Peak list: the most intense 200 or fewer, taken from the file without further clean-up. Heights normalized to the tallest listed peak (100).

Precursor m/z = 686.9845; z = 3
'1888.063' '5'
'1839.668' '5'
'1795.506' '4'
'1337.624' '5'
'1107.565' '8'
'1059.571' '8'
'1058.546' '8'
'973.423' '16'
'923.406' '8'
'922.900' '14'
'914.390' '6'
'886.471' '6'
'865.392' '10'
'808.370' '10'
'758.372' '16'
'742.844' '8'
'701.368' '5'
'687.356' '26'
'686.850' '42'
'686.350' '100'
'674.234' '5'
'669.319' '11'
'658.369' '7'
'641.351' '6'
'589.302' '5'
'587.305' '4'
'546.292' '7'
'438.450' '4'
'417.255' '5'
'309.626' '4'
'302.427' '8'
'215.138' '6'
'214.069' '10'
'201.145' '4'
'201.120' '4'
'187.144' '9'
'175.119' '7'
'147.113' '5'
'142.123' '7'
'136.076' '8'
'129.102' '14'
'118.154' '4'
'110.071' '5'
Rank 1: ITDNMFC[Carbamidomethyl]AGYKPDEGK[Carbamidomethyl]R 75%
Fragment assignments:
136.076: immonium Y
175.119: y1
187.144: a2
215.138: b2
417.255: y3
546.292: y4
589.302: y10(2+)
669.319: y11(2+)
742.844: y12(2+)
758.372: y6
808.370: y13(2+)
865.392: y14(2+)
886.471: y7
914.390: y15-NH3(2+)
922.900: y15(2+)
923.406: y15(2+) 13C
973.423: y16(2+)
1337.624: y11

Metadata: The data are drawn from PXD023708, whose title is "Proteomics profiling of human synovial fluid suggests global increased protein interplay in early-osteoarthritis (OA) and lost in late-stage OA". Organism(s): Homo sapiens. Experimental condition: material: synovial fluid; clinical group: knee osteoarthritis. Proteins were digested with trypsin. How were the spectra acquired? On Q Exactive HF-X, using HCD.